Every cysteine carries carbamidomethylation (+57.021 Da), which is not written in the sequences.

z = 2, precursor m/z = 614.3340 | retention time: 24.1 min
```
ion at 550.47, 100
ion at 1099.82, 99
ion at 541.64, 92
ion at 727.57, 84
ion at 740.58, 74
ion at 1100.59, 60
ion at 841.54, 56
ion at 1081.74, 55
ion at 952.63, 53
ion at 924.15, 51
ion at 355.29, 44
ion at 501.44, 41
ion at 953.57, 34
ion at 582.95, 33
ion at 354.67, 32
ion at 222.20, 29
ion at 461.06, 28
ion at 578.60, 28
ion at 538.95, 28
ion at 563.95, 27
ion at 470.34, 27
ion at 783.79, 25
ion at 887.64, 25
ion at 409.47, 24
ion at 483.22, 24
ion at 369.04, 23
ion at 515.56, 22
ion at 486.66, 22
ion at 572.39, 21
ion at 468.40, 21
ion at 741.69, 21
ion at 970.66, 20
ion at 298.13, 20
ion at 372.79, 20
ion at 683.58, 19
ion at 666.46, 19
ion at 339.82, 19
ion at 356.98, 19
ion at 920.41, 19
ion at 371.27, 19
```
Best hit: KEETPAAPEKK
Conf.: 99%
Also possible: n/a
Chemical formula: C53H90N14O19
Calculated mass: 1226.6507 Da
Intensity explained: 47%
From protein: Neurofilament heavy polypeptide (NEFH, A0AAA9TL86)
Protein positions: 994-1004
Protein's organism: Bos taurus
Order not fixed by the main ion series: P5-A6, P8-K10
Interpreted peaks:
* 501.44 = y4
* 572.39 = y5
* 740.58 = y7
* 841.54 = y8
* 970.66 = y9
* 1099.82 = y10
* 550.47 = y10(2+)
* 727.57 = b7
* 1081.74 = b10
* 470.34 = b4-H2O
* 541.64 = b10(2+) or y10-H2O(2+)
* 741.69 = y7 iso1

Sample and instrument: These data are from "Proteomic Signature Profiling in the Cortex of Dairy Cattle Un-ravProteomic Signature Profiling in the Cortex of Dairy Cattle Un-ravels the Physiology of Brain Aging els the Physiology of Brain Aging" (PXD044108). Species: Bos taurus. Experimental condition: material: brain cortex; health: healthy; treatment: adult (7-12 years). The digestion used trypsin. Measured on LTQ Orbitrap (CID). Fragment m/z values are accurate only to about 0.5.